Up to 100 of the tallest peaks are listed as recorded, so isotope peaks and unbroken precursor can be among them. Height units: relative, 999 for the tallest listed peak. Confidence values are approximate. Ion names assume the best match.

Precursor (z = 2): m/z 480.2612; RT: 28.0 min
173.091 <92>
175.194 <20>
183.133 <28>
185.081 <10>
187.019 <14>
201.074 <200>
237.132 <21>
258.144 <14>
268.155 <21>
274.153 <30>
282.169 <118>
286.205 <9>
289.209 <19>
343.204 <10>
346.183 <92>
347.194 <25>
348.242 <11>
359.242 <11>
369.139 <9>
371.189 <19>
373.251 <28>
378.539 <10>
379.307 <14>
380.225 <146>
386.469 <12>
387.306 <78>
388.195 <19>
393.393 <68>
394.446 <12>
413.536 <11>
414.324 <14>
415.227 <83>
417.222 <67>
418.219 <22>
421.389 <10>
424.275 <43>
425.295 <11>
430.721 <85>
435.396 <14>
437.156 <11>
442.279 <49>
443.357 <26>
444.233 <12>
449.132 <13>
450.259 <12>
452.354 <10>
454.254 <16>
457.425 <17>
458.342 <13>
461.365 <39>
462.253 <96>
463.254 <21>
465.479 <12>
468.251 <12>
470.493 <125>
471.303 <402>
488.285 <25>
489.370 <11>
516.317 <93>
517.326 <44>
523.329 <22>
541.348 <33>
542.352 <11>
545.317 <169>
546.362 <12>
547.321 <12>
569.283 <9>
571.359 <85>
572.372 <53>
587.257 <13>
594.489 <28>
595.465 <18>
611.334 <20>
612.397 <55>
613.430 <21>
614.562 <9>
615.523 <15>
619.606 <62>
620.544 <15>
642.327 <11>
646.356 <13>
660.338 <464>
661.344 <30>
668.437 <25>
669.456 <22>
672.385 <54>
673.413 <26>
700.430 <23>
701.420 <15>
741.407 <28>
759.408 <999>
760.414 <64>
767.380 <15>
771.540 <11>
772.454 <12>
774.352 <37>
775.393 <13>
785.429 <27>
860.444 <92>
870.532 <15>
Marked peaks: 373.251: y3 +VVR | 488.285: y4 +D | 545.317: y5 +G | 660.338: y6 +D | 759.408: y7 +V | 860.444: y8 +T | 430.721: y8(2+) | 415.227: b4 | 587.257: b6 +GD | 785.429: b8 +VV | 642.327: y6-18 | 741.407: y7-18 | 371.189: y7-18(2+) | 569.283: b6-18 | 767.380: b8-18 | 661.344: y6+i | 760.414: y7+i
Shortlist:
1. VTVDGDVVR, high, 99%
PTMs: none
Molecular formula: C40H70N12O15
Precursor error: -0.5 ppm
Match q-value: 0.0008

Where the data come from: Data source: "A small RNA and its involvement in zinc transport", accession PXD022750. The specimen is from Haloferax volcanii. Conditions of this sample: strain: H66; genotype: wild type; material: cells; extract: cytosolic fraction; medium: Hv-Ca medium with uracil; time: exponential phase (OD650 0.6-0.74). Proteolytic enzyme: trypsin. Instrument and fragmentation method: LTQ Orbitrap Velos, CID.